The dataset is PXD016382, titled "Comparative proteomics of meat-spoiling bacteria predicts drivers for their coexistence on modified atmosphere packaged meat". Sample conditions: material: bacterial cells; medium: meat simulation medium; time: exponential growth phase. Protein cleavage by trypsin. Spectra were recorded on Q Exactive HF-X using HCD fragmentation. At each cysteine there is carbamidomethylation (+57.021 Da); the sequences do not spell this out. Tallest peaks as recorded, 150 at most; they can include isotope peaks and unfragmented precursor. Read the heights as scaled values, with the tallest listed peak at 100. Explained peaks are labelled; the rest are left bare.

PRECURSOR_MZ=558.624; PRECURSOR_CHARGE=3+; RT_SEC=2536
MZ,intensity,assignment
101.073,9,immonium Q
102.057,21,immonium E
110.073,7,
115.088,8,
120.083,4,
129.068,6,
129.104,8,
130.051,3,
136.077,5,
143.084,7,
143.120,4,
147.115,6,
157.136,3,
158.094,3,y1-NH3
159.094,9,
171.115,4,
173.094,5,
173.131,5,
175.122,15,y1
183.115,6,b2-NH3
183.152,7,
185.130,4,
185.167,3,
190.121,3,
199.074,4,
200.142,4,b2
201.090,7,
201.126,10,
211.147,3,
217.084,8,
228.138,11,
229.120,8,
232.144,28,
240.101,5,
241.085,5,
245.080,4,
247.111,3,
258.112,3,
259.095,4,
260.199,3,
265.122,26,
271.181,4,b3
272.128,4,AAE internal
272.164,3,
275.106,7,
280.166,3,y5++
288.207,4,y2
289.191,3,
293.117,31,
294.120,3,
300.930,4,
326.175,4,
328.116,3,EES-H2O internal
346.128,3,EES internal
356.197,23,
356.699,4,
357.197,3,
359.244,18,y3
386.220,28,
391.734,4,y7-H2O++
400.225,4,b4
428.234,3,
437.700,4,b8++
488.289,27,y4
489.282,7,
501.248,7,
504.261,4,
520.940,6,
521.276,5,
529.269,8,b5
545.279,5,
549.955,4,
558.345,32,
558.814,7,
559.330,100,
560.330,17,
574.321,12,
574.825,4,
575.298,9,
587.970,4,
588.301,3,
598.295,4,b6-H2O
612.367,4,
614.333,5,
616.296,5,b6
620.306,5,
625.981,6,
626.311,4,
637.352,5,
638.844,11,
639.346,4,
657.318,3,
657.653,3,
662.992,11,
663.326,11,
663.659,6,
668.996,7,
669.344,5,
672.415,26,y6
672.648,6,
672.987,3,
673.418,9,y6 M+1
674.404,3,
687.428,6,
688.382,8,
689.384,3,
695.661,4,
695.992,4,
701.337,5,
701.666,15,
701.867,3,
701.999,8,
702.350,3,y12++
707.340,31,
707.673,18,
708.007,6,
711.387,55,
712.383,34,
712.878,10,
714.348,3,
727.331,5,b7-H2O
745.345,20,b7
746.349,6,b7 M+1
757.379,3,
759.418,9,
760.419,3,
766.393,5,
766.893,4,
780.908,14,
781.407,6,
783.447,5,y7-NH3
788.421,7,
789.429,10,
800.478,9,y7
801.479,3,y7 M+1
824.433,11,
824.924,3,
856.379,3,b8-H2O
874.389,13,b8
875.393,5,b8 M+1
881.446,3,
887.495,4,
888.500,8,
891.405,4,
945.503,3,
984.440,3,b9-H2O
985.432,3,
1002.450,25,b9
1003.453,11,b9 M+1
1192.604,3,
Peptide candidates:
1) KAAEESEEQIAEALR [secure, 99%]
Elemental formula: C69H116N20O28
Calculated mass: 1672.8268 Da
Bond coverage: 13 of 14
From protein: Cell division protein FtsZ (ftsZ, A0AAW9K2R4)
Protein positions: 80-94
Order taken from the database: K1-A2
Likely interfering peptide: VAWALANQSR, charge 2, m/z 558.31; its peaks: b2 171.115, b3 357.197, b4 428.234, y4 504.261, y5 575.298, y6 688.382, y7 759.418, y8 945.503